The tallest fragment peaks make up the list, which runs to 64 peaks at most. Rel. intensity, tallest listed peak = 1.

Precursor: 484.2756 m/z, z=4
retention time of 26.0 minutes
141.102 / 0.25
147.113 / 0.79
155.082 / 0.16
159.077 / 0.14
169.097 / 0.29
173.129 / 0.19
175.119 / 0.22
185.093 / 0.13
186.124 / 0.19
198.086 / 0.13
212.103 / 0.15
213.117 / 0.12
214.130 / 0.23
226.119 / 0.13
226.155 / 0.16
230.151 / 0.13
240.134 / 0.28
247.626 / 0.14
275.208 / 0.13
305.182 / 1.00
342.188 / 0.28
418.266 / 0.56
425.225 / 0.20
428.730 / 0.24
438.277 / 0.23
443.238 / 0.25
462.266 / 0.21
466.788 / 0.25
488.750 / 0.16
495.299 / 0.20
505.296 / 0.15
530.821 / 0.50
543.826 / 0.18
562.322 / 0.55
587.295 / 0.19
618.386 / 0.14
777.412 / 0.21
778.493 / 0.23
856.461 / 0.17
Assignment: AGGPPKKGKPAAPGGTGSIGTK [90%]
Mods: none
Chemical formula: C84H144N26O26
Intensity explained: 63%
Cleavages seen: 8 of 21
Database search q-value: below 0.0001
Protein match: Cytoskeleton-associated protein 5 (CKAP5, F6YL89)
Protein positions: 551-572
Neutral mass: 1933.073 Da
Labelled peaks: [(141.10, "internal-PA-CO"), (147.11, "y1"), (155.08, "internal-GP"), (159.08, "internal-GT"), (169.10, "internal-PA"), (186.12, "internal-KG"), (212.10, "internal-GGP"), (226.12, "internal-APG"), (226.16, "internal-PK"), (230.15, "y2-H2O"), (240.13, "internal-PAA"), (305.18, "y3"), (418.27, "y4"), (428.73, "y10-H2O++"), (495.30, "b11++"), (505.30, "y5"), (530.82, "b12++"), (562.32, "y6"), (777.41, "y9"), (856.46, "y10-H2O")]

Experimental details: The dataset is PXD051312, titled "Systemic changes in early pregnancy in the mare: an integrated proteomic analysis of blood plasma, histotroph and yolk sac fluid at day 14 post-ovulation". Sampled organism(s): Equus caballus. Proteolysis: trypsin. Fragmented by HCD.